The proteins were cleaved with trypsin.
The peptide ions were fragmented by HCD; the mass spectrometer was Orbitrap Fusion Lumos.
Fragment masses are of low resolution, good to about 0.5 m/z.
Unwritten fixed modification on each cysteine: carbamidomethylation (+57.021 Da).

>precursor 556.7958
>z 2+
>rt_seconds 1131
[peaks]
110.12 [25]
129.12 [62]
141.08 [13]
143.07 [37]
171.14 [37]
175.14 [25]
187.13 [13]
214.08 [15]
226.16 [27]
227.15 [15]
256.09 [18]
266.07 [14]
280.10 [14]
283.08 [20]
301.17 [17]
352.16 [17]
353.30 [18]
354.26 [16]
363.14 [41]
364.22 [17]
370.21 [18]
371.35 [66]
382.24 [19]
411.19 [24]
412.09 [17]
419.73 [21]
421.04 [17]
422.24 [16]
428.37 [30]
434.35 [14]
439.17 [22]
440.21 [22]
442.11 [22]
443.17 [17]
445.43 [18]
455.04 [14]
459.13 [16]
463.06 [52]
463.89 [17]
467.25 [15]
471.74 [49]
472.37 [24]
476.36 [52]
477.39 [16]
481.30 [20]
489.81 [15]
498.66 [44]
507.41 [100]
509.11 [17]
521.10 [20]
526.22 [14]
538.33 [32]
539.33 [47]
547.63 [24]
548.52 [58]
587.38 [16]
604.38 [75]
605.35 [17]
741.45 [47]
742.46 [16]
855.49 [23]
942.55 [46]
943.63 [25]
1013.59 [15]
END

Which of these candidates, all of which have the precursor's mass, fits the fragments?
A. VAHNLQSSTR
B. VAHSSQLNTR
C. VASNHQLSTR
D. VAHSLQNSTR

C; VASNHQLSTR.

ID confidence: 0.99
Peak annotations: y9^2 = 507.41; y5 = 604.38; y6^2 = 371.35; y4 = 476.36; y8^2 = 471.74; y6 = 741.45; y8 = 942.55; y3 = 363.14; b2 = 171.14; a2 = 143.07; y7^2 = 428.37; H immonium = 110.12; y1 = 175.14; y8 isotope = 943.63; y7 = 855.49; a5 = 481.30; y5 isotope = 605.35; y6 isotope = 742.46; y5-NH3 = 587.38; y4 isotope = 477.39; y9 = 1013.59